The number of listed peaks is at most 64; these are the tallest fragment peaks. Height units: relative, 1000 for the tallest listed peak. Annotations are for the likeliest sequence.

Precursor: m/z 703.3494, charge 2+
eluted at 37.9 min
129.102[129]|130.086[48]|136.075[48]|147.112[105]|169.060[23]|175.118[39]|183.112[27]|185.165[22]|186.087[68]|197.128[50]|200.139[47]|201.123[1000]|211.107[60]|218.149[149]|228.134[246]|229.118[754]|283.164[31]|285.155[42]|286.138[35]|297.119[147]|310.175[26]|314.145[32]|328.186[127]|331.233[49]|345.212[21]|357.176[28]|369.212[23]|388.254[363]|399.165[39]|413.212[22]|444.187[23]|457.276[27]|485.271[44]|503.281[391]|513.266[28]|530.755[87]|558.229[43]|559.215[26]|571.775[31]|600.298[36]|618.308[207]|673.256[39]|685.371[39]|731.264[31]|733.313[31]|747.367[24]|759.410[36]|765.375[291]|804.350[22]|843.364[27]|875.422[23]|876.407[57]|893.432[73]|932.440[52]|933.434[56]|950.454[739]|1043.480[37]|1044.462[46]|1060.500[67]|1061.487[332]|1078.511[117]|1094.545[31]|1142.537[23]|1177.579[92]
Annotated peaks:
- y(1)-H2O, 129.102
- y(1)-NH3, 130.086
- y(1), 147.112
- int QG, 186.087
- y(2)-H2O, 200.139
- a(2), 201.123
- b(2)-H2O, 211.107
- y(2), 218.149
- int VQ, 228.134
- b(2), 229.118
- int VQG, 285.155
- int N(+0.98)GL, 286.138
- b(3)-H2O, 310.175
- int QGQ, 314.145
- b(3), 328.186
- y(3), 331.233
- int N(+0.98)GLA, 357.176
- y(4), 388.254
- int VQGQ, 413.212
- a(5), 485.271
- y(5), 503.281
- b(5), 513.266
- y(10)-H2O(2+), 530.755
- y(6)-H2O, 600.298
- y(6), 618.308
- y(7)-H2O, 747.367
- y(7), 765.375
- y(8)-H2O, 875.422
- y(8)-NH3, 876.407
- y(8), 893.432
- y(9)-H2O, 932.440
- y(9)-NH3, 933.434
- y(9), 950.454
- y(10)-H2O, 1060.500
- y(10)-NH3, 1061.487
- y(10), 1078.511
- y(11), 1177.579
Best candidate: DIVQGQFDN(+0.98)GLAK
ID confidence: secure
Competing matches: none close
Modified residues: deamidation on N9
Monoisotopic mass: 1404.6885 Da
Precursor mass error: -3.0 ppm
Neutral mass: 1404.684 Da

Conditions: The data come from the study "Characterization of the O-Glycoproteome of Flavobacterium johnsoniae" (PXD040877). Species sampled: Flavobacterium johnsoniae UW101. Sample details: strain: UW101; extract: SDS-PAGE gel bands, trypsin digest. The sample was digested using trypsin. The peptides were measured on Orbitrap Fusion Lumos.